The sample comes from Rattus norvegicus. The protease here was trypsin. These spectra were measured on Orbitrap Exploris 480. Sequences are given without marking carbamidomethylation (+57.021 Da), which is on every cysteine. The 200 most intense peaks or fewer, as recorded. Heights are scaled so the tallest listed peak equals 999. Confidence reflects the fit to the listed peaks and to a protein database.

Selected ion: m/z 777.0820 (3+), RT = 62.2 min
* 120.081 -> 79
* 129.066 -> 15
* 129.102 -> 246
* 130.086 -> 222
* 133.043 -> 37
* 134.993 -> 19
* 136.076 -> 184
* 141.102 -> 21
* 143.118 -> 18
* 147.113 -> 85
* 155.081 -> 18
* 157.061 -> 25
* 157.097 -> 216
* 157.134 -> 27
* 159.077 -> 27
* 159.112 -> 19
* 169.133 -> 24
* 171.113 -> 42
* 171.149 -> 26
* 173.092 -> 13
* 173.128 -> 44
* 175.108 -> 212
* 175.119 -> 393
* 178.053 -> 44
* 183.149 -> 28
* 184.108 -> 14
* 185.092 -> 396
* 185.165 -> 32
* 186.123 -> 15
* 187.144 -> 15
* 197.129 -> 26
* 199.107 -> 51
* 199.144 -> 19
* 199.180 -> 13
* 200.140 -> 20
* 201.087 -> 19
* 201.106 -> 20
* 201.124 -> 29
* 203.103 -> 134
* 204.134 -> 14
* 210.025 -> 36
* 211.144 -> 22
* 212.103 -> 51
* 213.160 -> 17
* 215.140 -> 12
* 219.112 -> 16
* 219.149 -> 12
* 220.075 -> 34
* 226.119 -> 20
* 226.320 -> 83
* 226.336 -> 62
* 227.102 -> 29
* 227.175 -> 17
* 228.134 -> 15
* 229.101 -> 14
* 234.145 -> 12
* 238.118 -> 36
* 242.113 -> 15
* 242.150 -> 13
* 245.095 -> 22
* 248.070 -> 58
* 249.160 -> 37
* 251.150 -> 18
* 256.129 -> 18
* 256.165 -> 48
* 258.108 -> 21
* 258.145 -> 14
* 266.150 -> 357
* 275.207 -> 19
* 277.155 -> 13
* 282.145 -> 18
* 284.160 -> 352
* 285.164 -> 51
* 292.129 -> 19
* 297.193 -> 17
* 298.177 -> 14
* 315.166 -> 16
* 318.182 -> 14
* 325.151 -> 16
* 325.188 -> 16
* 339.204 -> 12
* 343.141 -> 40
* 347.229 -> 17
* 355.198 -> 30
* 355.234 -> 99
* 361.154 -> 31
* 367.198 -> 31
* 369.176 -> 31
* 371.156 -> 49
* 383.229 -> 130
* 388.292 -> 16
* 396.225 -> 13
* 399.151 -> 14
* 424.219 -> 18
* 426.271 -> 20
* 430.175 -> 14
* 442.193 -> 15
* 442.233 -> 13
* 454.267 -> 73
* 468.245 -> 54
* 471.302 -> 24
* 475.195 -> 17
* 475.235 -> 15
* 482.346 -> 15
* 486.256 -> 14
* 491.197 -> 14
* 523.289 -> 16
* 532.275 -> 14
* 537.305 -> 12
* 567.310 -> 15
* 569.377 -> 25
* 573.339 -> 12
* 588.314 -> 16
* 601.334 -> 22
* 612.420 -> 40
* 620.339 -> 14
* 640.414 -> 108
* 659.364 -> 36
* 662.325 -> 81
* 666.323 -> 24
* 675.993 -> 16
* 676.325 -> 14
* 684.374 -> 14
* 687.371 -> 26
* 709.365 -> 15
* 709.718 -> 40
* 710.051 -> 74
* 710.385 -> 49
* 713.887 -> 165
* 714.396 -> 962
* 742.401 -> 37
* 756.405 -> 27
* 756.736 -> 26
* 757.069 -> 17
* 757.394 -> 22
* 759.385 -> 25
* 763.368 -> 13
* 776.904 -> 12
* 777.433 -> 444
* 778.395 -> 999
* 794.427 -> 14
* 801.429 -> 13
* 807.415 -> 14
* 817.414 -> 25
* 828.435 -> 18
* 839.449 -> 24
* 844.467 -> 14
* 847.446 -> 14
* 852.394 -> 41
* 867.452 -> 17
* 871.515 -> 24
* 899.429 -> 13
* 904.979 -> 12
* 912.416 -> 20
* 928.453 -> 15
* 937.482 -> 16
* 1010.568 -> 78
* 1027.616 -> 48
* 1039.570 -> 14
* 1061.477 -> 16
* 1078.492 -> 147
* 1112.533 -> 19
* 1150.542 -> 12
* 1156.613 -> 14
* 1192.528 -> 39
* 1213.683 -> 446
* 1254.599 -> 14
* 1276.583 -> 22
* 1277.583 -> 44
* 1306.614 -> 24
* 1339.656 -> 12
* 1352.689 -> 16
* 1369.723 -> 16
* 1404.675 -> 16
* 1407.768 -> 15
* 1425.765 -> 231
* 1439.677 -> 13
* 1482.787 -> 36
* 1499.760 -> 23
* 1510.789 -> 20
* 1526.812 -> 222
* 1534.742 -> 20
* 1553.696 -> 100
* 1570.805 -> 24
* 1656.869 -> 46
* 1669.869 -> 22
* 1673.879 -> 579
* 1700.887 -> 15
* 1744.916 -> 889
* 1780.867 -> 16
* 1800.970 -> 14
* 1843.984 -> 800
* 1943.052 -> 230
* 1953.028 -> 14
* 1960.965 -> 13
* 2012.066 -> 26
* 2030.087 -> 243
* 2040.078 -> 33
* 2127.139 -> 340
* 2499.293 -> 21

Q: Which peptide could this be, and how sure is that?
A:
#1 TTPSVVAFTPDGERLVGMPAKR: 99%

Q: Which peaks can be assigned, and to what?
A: 175.119 (y1) | 471.302 (y4) | 659.364 (y6) | 871.515 (y8) | 1027.616 (y9) | 1213.683 (y11) | 1425.765 (y13) | 1526.812 (y14) | 1673.879 (y15) | 1744.916 (y16) | 1843.984 (y17) | 1943.052 (y18) | 2030.087 (y19) | 2127.139 (y20) | 709.718 (y20^3) | 203.103 (b2) | 486.256 (b5) | 828.435 (y15-H2O^2) | 2012.066 (y19-H2O) | 185.092 (b2-H2O) | 282.145 (b3-H2O) | 369.176 (b4-H2O) | 468.245 (b5-H2O) | 567.310 (b6-H2O) | 175.108 (a2) | 129.102 (internal-VG-CO) | 143.118 (internal-VA-CO) | 157.097 (internal-VG) | 171.113 (internal-VA) | 171.149 (internal-VV-CO) | 185.165 (internal-LV-CO) | 199.107 (internal-TP) | 199.144 (internal-VV) | 200.140 (internal-AK) | 201.106 (internal-MP-CO) | 213.160 (internal-LV) | 219.112 (internal-AF) | 229.101 (internal-MP) | 266.150 (internal-PSV-H2O) | 284.160 (internal-PSV) | 297.193 (internal-PAK) | 318.182 (internal-VAF) | 371.156 (internal-TPDG) | 383.229 (internal-PSVV) | 399.151 (internal-PDGE) | 454.267 (internal-PSVVA) | 601.334 (internal-PSVVAF) | 120.081 (Imm-F) | 285.164 (internal-PSV 13C) | 710.051 (y20^3 13C) | 710.385 (y20^3 13C2)
Looks chimeric with: CSLNPEWNETFR (2+, m/z 776.85): 248.070 (b2) | 361.154 (b3) | 475.195 (b4) | 666.323 (y5) | 852.394 (y6) | 1078.492 (y8)